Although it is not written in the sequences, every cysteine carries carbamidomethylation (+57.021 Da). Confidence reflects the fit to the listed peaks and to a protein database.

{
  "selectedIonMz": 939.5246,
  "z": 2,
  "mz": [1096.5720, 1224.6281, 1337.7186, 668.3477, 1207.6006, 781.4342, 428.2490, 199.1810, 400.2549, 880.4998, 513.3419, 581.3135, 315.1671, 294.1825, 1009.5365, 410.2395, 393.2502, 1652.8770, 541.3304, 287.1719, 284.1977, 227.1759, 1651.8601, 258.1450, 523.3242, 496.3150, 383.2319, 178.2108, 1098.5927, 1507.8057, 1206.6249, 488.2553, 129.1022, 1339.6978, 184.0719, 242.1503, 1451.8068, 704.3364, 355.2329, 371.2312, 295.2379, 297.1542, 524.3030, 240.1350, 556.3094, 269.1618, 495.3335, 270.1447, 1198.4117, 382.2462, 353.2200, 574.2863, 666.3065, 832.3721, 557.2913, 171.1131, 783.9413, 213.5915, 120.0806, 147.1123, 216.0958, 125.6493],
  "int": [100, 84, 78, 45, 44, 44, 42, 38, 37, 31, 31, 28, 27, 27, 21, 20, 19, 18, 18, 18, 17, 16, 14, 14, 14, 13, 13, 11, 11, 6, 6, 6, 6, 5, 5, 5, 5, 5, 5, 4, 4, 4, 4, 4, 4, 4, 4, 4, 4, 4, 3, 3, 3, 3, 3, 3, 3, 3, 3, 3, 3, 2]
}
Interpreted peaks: {"y(1)": 147.1123, "y(2)": 294.1825, "y(3)": 393.2502, "y(5)": 581.3135, "y(6)": 668.3477, "y(7)": 781.4342, "y(8)": 880.4998, "y(9)": 1009.5365, "y(10)": 1096.5720, "y(11)": 1224.6281, "y(12)": 1337.7186, "y(14)": 1507.8057, "y(16)": 1651.8601, "b(2)": 227.1759, "b(3)": 284.1977, "b(4)": 371.2312, "b(5)": 428.2490, "b(6)": 541.3304, "y(1)-H2O": 129.1022, "y(11)-H2O": 1206.6249, "y(11)-NH3": 1207.6006, "b(4)-H2O": 353.2200, "b(5)-H2O": 410.2395, "b(6)-H2O": 523.3242, "a(2)": 199.1810, "a(5)": 400.2549, "a(6)": 513.3419, "int LG": 171.1131, "int LGS-H2O": 240.1350, "int LQ": 242.1503, "int LGS": 258.1450, "int LGSG": 315.1671, "int LLQ": 355.2329, "imm F": 120.0806, "y(16) iso1": 1652.8770}
Suggested sequence: ILGSGLLQSEVLSGMVFK
Match confidence: 99%
Mods: none
Explained intensity: 85%
Bond coverage: 15 of 17
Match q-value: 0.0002
Order taken from the database: G14-M15

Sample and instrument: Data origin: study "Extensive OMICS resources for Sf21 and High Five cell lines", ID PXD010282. Organisms in this study: Spodoptera frugiperda and Trichoplusia ni. Experimental condition: strain: High Five; material: cells; extract: tryptic peptides, high pH reversed-phase prefractionated; method: MaxQuant Andromeda peak list, HCD FTMS. Digestion of the proteins employed trypsin. The peak lists were processed by MaxQuant, which moves fragments of known charge to their 1+ m/z.